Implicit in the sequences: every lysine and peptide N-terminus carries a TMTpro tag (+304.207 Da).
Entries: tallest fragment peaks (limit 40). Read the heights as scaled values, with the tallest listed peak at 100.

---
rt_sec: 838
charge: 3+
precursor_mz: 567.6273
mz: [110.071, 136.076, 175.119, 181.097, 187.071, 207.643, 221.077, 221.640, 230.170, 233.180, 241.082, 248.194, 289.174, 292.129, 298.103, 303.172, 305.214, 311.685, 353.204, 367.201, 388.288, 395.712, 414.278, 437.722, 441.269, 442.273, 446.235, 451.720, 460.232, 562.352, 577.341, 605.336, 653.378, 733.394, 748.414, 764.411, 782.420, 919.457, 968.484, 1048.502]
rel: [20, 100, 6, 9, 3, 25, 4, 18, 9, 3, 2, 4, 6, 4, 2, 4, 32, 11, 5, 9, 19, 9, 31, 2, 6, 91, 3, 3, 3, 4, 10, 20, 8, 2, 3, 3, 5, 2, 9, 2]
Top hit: HYQGEEKSD
ID confidence: 0.99
Chemical formula: C61[13C]14H115N15[15N]4O25
Monoisotopic mass: 1699.8663 Da
Precursor mass error: -3.6 ppm
Explained intensity: 78%
Bond coverage: 7 of 8
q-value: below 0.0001
Protein match: General transcription factor IIF subunit 2 (GTF2F2, P13984)
Observed mass: 1699.860 Da
Order not shown by the fragments: S8-D9
Fragment matches: 136.076 = imm. Y; 442.273 = b1; 305.214 = cleaved tag; 414.278 = a1; 110.071 = imm. H; 605.336 = b2; 221.640 = b1++; 577.341 = a2; 367.201 = b3++; 395.712 = b4++; 968.484 = y6; 653.378 = y3; 782.420 = y4; 303.172 = b2++; 292.129 = internal YQ; 221.077 = y2; 562.352 = internal EK; 748.414 = internal GEEK; 451.720 = b5-NH3++; 187.071 = internal GE; 764.411 = y4-H2O; 460.232 = b5++; 733.394 = b3; 919.457 = b5; 1048.502 = b6

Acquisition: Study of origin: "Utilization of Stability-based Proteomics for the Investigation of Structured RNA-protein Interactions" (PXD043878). Sample from Homo sapiens. Proteins were subjected to digestion with trypsin. Tandem mass spectra were obtained on Orbitrap Exploris 480 by means of HCD fragmentation.